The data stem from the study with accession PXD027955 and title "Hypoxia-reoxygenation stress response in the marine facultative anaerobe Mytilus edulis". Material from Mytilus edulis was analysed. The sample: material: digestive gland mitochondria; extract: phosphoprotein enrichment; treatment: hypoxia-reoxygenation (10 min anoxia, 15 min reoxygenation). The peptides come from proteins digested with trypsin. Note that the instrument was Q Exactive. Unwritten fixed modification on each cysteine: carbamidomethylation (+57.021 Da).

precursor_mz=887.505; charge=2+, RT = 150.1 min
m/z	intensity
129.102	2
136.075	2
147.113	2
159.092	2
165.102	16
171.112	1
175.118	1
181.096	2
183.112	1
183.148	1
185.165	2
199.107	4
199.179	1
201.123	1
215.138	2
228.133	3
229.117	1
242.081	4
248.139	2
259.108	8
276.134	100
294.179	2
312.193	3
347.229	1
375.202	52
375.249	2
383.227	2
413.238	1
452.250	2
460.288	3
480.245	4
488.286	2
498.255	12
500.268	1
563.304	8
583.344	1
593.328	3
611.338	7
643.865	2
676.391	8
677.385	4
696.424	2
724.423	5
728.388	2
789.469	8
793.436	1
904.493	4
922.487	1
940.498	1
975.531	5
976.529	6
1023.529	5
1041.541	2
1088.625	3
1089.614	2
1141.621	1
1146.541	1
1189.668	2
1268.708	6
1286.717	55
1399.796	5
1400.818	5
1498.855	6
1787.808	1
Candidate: FQVIPTLADILSETVK
Posterior probability: 99%
Modifications: none
Formula: C82H136N18O25
Calculated monoisotopic mass: 1772.9924 Da
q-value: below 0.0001
Taxon: Mytilus edulis
Observed mass: 1772.995 Da
Explained peaks: 129.102 y1-H2O, 147.113 y1, 171.112 internal-PT-CO, 181.096 internal-PT-H2O, 183.112 internal-LS-H2O, 199.107 internal-PT, 201.123 internal-LS, 215.138 internal-TL, 228.133 internal-QV, 229.117 internal-DI, 248.139 a2, 259.108 b2-NH3, 276.134 b2, 294.179 internal-IPT-H2O, 312.193 internal-IPT, 347.229 y3, 375.202 b3, 383.227 internal-PTLA, 413.238 internal-LADI, 460.288 a4, 488.286 b4, 498.255 internal-PTLAD, 563.304 y5, 611.338 internal-PTLADI, 643.865 y12 2+, 676.391 y6, 789.469 y7, 904.493 y8, 975.531 y9, 976.529 y9 isotope, 1088.625 y10, 1189.668 y11, 1268.708 y12-H2O, 1286.717 y12, 1399.796 y13, 1498.855 y14